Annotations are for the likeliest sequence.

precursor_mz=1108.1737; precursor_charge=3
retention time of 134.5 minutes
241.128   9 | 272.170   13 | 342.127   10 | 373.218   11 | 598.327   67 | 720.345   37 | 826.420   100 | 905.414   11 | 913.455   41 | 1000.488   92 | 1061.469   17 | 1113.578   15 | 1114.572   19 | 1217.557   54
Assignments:
- 241.128: b2-NH3+
- 272.170: y2+
- 342.127: internal-PED
- 373.218: y3+
- 598.327: y6+
- 720.345: b6+
- 826.420: y8+
- 913.455: y9+
- 1000.488: y10+
- 1061.469: b9+
- 1113.578: y11+
- 1217.557: b11+
Proposed sequence: TRPSMFPEDGVFADEDSAEQLSSPMPGATPR
Confidence: highly likely
Mods: none
Chemical formula: C141H216N38O51S2
Mass error: +2.2 ppm
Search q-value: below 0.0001
Neutral mass: 3321.499 Da
Order not shown by the fragments: T1-F6, P7-D9, G10-V11, F12-Q20, P24-M25, P26-A28, P30-R31

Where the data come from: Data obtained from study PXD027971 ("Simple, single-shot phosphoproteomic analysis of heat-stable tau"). Species in the dataset: Macaca mulatta and Rattus norvegicus. Sample details: material: dorsolateral prefrontal cortex; time: 7 years of age; age group: young; extract: heat-stable fraction, total lysate (unenriched). Peptides were produced with trypsin as the protease. Measured on Q Exactive.